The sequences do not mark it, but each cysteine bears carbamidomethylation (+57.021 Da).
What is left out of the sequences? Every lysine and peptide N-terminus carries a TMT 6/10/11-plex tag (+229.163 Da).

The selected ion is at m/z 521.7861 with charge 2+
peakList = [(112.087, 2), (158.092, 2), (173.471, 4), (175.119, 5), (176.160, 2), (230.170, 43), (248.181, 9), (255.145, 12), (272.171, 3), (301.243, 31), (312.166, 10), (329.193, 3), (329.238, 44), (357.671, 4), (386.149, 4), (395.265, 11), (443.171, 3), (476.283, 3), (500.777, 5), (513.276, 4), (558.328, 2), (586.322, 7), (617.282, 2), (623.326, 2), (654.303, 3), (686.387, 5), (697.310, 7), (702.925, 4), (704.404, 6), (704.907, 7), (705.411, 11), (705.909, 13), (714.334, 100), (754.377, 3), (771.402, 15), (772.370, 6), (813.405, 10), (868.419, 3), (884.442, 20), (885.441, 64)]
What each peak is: {"112.09": "imm R-NH3", "158.09": "y1-NH3", "175.12": "y1", "230.17": "intact tag", "255.15": "y2-NH3", "272.17": "y2", "301.24": "a1", "312.17": "y3-NH3", "329.19": "y3", "329.24": "b1", "357.67": "y6^2", "386.15": "internal-PCQ", "443.17": "internal-PCQG", "513.28": "precursor-NH3^2", "558.33": "a3", "586.32": "b3", "617.28": "y5", "697.31": "y6-NH3", "714.33": "y6", "754.38": "b5-NH3", "771.40": "b5"}
Candidates, best first:
* VPCQGPR: 0.99
Elemental formula: C41[13C]4H76N13[15N]O12S
Monoisotopic mass: 1041.5592 Da
Precursor mass error: -1.5 ppm
Explained intensity: 62%
Cleavages seen: 6 of 6
Taxon: Chaetomium thermophilum
Observed mass: 1041.558 Da

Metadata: The sample derives from Thermochaetoides thermophila. Sample conditions: strain: CGMCC 3.17990; material: mycelium; medium: CCM medium; time: 3 days growth; temperature: 30, 50 and 55 °C mixed in one TMT set; fraction: 15. The protease here was trypsin. These are HCD spectra acquired on Q Exactive Plus.